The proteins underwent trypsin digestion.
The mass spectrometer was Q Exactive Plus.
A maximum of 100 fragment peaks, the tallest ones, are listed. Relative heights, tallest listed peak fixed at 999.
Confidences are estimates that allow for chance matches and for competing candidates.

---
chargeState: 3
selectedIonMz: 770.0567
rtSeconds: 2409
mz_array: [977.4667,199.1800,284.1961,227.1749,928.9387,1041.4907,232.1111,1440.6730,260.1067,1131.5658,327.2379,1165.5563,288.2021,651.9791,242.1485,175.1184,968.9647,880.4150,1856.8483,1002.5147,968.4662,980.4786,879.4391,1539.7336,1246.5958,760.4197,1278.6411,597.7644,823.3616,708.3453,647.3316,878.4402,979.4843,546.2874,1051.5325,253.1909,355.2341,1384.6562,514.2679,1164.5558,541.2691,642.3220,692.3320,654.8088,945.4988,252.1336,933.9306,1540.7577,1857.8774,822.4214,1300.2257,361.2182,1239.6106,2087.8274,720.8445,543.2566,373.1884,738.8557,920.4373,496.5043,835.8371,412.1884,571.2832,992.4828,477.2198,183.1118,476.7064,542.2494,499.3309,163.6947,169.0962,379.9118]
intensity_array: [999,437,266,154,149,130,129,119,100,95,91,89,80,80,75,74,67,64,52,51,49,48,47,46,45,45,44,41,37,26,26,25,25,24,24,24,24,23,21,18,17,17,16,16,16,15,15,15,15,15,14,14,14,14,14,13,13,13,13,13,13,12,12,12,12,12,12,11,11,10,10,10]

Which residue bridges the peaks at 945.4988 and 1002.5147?
The gap comes to 57.0159. The residue that fits is glycine (G), residue mass 57.0215.

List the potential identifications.
LIGAPPGYVGHDEGGQLTEEIR (0.99)

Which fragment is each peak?
169.10: internal-AP | 175.12: y1 | 199.18: a2 | 227.17: b2 | 242.15: internal-QL | 252.13: internal-PPG | 284.20: b3 | 288.20: y2 | 327.24: a4 | 355.23: b4 | 514.27: internal-PPGYV | 546.29: y4 | 571.28: internal-PPGYVG | 647.33: y5 | 692.33: y12²⁺ | 720.84: y13²⁺ | 760.42: y6 | 822.42: b17-H2O²⁺ | 880.42: y16²⁺ | 920.44: y17-NH3²⁺ | 928.94: y17²⁺ | 945.50: y8 | 968.47: y18-H2O²⁺ | 968.96: y18-NH3²⁺ | 977.47: y18²⁺ | 1002.51: y9 | 1041.49: y20²⁺ | 1131.57: y10 | 1246.60: y11 | 1440.67: y13 | 1539.73: y14

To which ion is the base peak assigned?
m/z 977.4667 is assigned as y18²⁺, that is, the last 18 residues (PPGYVGHDEGGQLTEEIR), charge 2+.

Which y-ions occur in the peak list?
y1, y2, y4, y5, y6, y8, y9, y10, y11, y12, y13, y14, y16, y17, y18 and y20.

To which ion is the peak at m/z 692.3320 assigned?
m/z 692.3320 = y12²⁺; the last 12 residues (HDEGGQLTEEIR), charge 2+.

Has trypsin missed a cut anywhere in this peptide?
None were missed.